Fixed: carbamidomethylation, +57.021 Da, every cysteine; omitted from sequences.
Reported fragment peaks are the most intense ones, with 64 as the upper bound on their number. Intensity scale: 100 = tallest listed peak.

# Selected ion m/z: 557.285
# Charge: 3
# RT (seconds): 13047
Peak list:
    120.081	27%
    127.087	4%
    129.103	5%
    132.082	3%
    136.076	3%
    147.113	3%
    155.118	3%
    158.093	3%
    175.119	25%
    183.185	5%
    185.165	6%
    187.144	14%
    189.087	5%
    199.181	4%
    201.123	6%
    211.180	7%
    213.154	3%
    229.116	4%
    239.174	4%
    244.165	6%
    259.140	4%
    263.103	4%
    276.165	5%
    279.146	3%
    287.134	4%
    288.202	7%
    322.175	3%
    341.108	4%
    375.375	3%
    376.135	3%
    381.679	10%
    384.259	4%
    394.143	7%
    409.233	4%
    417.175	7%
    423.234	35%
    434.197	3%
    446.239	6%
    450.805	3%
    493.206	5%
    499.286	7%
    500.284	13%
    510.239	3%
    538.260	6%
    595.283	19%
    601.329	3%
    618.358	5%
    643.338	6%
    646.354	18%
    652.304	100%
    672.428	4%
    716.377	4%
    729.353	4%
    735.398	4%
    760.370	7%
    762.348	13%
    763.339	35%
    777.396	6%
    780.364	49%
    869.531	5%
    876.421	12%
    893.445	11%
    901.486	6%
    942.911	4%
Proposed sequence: [Carbamyl]-VIKDFMIQGGDFTR, probability 0.99
Modifications: carbamylation on the N-terminus | Elemental formula: C74H116N20O22S | Share of listed intensity explained: 68% | Bond coverage: 11 of 13 | Protein match: Peptidyl-prolyl cis-trans isomerase B (PPIB, P23284) | Organism: Homo sapiens | Neutral mass: 1668.833 Da | Residues whose order the peaks leave open: V1-K3
Identified fragments:
175.119	y1
276.165	y2
423.234	y3
538.260	y4
595.283	y5
652.304	y6
780.364	y7
893.445	y8
384.259	b3
499.286	b4
646.354	b5
777.396	b6
158.093	y1-NH3
259.140	y2-NH3
762.348	y7-H2O
763.339	y7-NH3
381.679	y7-H2O 2+
876.421	y8-NH3
760.370	b6-NH3
618.358	a5
263.103	int(DF)
394.143	int(DFM)
120.081	F immonium

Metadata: The biological source of the sample is Homo sapiens. Conditions of this sample: strain: LoVo. Digestion protease: trypsin. The peptide ions were fragmented by HCD.